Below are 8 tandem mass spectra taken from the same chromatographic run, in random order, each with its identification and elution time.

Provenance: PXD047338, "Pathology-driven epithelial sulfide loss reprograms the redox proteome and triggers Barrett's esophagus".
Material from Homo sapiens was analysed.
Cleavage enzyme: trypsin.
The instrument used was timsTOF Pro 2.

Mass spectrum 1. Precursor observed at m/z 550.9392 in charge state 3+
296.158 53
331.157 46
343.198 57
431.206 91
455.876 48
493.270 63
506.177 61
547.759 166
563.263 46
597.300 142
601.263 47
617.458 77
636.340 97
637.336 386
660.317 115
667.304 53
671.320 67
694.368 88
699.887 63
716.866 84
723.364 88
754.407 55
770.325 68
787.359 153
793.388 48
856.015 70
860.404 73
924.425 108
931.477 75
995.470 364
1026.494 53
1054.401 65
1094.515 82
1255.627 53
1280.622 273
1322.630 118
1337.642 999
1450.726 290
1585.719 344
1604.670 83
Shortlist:
1) EALGSVVAHSTFSAM[Oxidation]K | 0.99
What each peak is: y13 = 1337.64, y14 = 1450.73, y12 = 1280.62, y10^2 = 547.76, y7 = 787.36, y11^2 = 597.30, y13-H2O^2 = 660.32, y8 = 924.43, y7-CH4SO = 723.36, y14-H2O^2 = 716.87, y10 = 1094.52, y7-NH3 = 770.33, int GSVV = 343.20, b3-H2O = 296.16
tR = 55.3 min

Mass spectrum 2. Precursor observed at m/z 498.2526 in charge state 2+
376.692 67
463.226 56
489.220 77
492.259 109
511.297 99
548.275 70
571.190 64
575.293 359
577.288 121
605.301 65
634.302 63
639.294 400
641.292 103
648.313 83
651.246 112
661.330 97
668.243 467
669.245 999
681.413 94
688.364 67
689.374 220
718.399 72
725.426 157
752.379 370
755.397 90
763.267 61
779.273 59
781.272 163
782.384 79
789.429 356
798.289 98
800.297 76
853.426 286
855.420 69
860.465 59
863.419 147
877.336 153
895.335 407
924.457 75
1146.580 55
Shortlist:
1) AATLM[Oxidation]M[Oxidation]LGR | 0.99
What each peak is: y5 = 639.29, y6 = 752.38, y5-CH4SO = 575.29, y7-CH4SO = 789.43, y7 = 853.43, y4 = 492.26, y8 = 924.46, y6^2 = 376.69, y8-CH4SO = 860.47
tR = 34.4 min

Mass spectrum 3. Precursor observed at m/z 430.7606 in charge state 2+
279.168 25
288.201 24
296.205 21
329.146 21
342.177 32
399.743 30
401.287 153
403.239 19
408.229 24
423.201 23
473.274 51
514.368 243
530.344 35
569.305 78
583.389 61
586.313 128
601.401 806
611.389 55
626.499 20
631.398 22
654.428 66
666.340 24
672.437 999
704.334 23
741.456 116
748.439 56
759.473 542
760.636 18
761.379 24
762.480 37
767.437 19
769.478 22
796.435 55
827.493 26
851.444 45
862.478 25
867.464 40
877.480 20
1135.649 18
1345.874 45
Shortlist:
1) TSASIILR | 0.99
What each peak is: y6 = 672.44, y5 = 601.40, y7 = 759.47, y4 = 514.37, y3 = 401.29, y7-H2O = 741.46, y6-H2O = 654.43, y5-H2O = 583.39, y2 = 288.20, b4-H2O = 329.15
tR = 43.6 min

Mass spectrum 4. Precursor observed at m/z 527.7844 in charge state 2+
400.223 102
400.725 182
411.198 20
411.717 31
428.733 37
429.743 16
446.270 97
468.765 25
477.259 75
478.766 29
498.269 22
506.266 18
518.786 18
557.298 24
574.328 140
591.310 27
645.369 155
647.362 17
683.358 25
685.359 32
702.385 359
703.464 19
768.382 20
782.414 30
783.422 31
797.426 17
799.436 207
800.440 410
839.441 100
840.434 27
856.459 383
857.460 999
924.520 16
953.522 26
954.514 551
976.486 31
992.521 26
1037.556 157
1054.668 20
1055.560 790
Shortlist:
1) TPGPGAQSALR | 0.99
What each peak is: y9 = 856.46, y7 = 702.39, y8 = 799.44, y6 = 645.37, y5 = 574.33, y8^2 = 400.22, y4 = 446.27, y10^2 = 477.26, y9^2 = 428.73, y7-NH3 = 685.36, y8-NH3 = 782.41, y5-NH3 = 557.30
tR = 24.3 min

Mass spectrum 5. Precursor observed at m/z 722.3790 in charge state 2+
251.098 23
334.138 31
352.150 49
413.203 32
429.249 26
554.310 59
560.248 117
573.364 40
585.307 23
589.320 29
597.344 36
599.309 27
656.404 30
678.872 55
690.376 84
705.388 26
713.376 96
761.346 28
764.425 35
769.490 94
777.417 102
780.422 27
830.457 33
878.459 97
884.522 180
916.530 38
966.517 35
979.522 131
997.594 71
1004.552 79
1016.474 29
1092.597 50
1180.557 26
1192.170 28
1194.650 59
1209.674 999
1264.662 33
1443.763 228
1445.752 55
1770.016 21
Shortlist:
1) SYTLTTGM[Oxidation]DLVVK | 0.99
What each peak is: y9 = 979.52, y7 = 777.42, y8 = 878.46, prec-H2O^2 = 713.38, prec-CH4SO^2 = 690.38, y10 = 1092.60, b3 = 352.15, y5 = 573.36, b3-H2O = 334.14, b11-H2O = 1180.56, b2 = 251.10
tR = 67.2 min

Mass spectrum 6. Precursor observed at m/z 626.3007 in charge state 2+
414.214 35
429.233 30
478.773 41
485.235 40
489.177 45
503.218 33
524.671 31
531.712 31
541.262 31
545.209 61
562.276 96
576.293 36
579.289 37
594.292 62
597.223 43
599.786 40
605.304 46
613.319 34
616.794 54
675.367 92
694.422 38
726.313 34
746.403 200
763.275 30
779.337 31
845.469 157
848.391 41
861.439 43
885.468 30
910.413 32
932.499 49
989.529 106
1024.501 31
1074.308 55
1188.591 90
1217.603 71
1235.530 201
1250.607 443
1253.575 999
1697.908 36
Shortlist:
1) DM[Oxidation]GSVALDAGTAK | 0.99
What each peak is: y8 = 746.40, y9 = 845.47, y11 = 989.53, y6 = 562.28, y7 = 675.37, y10 = 932.50
tR = 31.1 min

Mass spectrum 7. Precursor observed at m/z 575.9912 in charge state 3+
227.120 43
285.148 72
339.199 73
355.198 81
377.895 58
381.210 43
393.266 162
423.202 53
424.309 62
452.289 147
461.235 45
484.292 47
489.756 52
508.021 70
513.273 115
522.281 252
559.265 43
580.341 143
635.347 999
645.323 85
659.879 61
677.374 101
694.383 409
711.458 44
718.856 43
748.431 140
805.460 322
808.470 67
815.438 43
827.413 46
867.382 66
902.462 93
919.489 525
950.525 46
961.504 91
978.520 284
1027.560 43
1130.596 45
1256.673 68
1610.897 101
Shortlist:
1) PQLLQNINGIIEAFR | 0.99
What each peak is: y5 = 635.35, y8 = 919.49, b6 = 694.38, y7 = 805.46, b9 = 978.52, b4 = 452.29, b5 = 580.34, y6 = 748.43, y14-H2O = 1610.90, y8-NH3 = 902.46, b9-NH3 = 961.50, b3 = 339.20, y11-H2O = 1256.67, int IEAF = 461.24
tR = 138.5 min

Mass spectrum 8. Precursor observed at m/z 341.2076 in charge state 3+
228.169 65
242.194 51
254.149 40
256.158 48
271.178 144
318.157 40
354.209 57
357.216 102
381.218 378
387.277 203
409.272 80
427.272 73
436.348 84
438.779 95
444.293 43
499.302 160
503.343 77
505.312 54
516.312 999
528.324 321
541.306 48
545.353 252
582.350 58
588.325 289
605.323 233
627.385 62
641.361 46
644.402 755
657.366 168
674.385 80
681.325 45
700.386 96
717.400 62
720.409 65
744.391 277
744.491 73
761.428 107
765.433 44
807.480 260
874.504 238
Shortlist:
1) TIYKEVIR | 0.95
What each peak is: y4 = 516.31, y5 = 644.40, y6 = 807.48, y3 = 387.28, y2-NH3 = 271.18, int KEV = 357.22, y5-NH3 = 627.39
tR = 32.8 min